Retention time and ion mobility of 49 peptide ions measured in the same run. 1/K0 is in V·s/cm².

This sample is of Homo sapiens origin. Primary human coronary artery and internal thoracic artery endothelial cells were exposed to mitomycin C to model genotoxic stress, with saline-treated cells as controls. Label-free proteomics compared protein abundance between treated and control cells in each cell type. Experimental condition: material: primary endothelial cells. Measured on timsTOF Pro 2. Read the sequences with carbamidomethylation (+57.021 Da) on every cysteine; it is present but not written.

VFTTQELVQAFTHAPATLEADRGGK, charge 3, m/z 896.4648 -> 1/K0 1.105, RT 56.6 min
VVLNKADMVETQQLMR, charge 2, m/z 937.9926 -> 1/K0 1.148, RT 31.4 min
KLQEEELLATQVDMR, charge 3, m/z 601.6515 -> 1/K0 0.890, RT 32.9 min
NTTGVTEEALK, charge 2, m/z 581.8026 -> 1/K0 0.882, RT 13.6 min
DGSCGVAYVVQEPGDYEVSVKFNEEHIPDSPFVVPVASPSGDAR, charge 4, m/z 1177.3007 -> 1/K0 1.117, RT 55.7 min
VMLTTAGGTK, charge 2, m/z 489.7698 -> 1/K0 0.827, RT 12.9 min
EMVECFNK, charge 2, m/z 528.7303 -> 1/K0 0.841, RT 15.2 min
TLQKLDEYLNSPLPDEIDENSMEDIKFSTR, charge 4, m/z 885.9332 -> 1/K0 0.992, RT 52.6 min
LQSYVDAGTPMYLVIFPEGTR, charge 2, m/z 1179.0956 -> 1/K0 1.257, RT 60.2 min
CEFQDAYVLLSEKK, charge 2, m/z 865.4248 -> 1/K0 1.145, RT 38.2 min
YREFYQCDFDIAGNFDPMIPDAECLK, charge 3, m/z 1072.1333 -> 1/K0 1.074, RT 56.9 min
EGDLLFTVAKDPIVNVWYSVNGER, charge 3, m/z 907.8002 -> 1/K0 0.997, RT 60.9 min
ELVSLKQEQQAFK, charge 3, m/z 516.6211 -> 1/K0 0.796, RT 25.2 min
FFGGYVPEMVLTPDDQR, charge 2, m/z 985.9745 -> 1/K0 1.139, RT 54.5 min
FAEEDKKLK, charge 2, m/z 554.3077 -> 1/K0 0.896, RT 7.1 min
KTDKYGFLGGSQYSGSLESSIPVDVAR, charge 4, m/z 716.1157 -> 1/K0 0.936, RT 43.7 min
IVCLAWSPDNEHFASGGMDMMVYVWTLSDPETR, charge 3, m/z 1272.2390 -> 1/K0 1.166, RT 62.3 min
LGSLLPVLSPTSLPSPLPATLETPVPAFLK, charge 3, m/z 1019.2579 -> 1/K0 1.053, RT 63.9 min
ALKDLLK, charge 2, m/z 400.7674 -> 1/K0 0.757, RT 21.8 min
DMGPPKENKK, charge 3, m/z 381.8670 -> 1/K0 0.678, RT 5.9 min
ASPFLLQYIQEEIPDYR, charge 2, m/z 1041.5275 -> 1/K0 1.193, RT 60.9 min
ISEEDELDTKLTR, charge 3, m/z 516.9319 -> 1/K0 0.840, RT 20.0 min
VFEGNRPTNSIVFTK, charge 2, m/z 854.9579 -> 1/K0 1.083, RT 25.0 min
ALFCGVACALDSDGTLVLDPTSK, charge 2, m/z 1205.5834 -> 1/K0 1.283, RT 57.5 min
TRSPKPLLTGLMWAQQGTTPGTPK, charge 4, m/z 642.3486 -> 1/K0 0.916, RT 41.2 min
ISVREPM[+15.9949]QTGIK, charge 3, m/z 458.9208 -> 1/K0 0.747, RT 13.8 min
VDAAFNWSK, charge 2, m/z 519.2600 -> 1/K0 0.829, RT 25.9 min
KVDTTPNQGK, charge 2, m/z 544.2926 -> 1/K0 0.847, RT 5.4 min
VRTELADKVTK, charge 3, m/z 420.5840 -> 1/K0 0.757, RT 9.2 min
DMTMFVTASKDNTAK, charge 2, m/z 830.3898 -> 1/K0 1.086, RT 26.6 min
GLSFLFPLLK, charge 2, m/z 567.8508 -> 1/K0 0.892, RT 62.4 min
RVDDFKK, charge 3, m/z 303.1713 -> 1/K0 0.666, RT 5.9 min
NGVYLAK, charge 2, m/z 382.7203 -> 1/K0 0.720, RT 11.9 min
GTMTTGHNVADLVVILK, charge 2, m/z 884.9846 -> 1/K0 1.214, RT 47.5 min
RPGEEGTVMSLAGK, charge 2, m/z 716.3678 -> 1/K0 0.987, RT 18.9 min
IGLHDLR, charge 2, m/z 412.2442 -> 1/K0 0.749, RT 16.5 min
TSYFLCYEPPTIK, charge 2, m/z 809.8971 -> 1/K0 1.041, RT 45.4 min
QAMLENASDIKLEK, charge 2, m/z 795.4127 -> 1/K0 1.068, RT 25.4 min
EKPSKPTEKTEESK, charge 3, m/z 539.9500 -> 1/K0 0.800, RT 5.0 min
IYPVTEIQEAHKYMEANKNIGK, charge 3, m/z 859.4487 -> 1/K0 1.051, RT 33.1 min
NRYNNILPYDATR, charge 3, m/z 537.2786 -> 1/K0 0.751, RT 24.3 min
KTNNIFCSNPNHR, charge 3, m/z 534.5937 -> 1/K0 0.806, RT 9.9 min
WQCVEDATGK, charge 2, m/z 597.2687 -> 1/K0 0.883, RT 13.3 min
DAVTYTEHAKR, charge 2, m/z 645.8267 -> 1/K0 0.926, RT 7.2 min
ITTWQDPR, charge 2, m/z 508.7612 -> 1/K0 0.845, RT 15.8 min
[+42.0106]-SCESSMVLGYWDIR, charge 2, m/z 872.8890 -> 1/K0 1.162, RT 57.5 min
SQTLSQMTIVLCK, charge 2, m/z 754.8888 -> 1/K0 1.023, RT 39.9 min
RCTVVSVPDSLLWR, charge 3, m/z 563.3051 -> 1/K0 0.878, RT 45.4 min
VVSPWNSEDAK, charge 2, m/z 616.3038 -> 1/K0 0.913, RT 18.9 min